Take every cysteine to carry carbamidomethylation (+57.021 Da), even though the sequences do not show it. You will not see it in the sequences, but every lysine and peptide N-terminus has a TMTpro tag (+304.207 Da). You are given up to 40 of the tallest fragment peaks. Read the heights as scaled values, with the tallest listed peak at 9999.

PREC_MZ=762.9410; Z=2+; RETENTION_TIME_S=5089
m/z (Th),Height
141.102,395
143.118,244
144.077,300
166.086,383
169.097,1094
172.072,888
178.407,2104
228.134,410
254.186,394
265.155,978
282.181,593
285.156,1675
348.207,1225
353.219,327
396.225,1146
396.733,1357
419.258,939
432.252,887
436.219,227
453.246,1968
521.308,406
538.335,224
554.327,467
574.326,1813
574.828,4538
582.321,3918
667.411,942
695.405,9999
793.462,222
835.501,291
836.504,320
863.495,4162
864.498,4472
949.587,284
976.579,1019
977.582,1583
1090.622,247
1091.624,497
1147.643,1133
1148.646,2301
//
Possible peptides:
1. NYLPAINGIVF (confident, 99%)
Precursor error: +0.1 ppm; Explained intensity: 66%; Bond coverage: 9 of 10; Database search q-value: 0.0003; Measured neutral mass: 1523.867 Da; Order not fixed by the main ion series: P4-A5
Fragment assignments: 141.10 int. PA-CO, 144.08 int. NG-CO, 166.09 y1, 169.10 int. PA, 172.07 int. NG, 228.13 int. IN, 265.16 y2, 282.18 int. LPA, 285.16 int. ING, 396.23 int. PAIN, 419.26 b1, 453.25 int. PAING, 554.33 a2, 582.32 b2, 667.41 a3, 695.41 b3, 835.50 a5, 863.50 b5, 864.50 b5 iso1, 976.58 b6, 1090.62 b7, 1147.64 b8

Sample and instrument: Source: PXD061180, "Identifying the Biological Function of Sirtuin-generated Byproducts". The sample derives from Homo sapiens. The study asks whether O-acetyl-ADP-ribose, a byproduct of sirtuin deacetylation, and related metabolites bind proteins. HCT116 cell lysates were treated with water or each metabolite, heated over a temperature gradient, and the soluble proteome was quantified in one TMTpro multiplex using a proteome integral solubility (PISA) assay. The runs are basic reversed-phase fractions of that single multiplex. The sample: strain: HCT116; material: cell lysate; extract: soluble fraction after 48-58 °C heat gradient; multiplexed treatments: water control, O-acetyl-ADP-ribose, ADP-ribose, nicotinamide, NAD, AMP (1 mM each). Proteins were subjected to digestion with trypsin. Instrument: Orbitrap Fusion Lumos, HCD.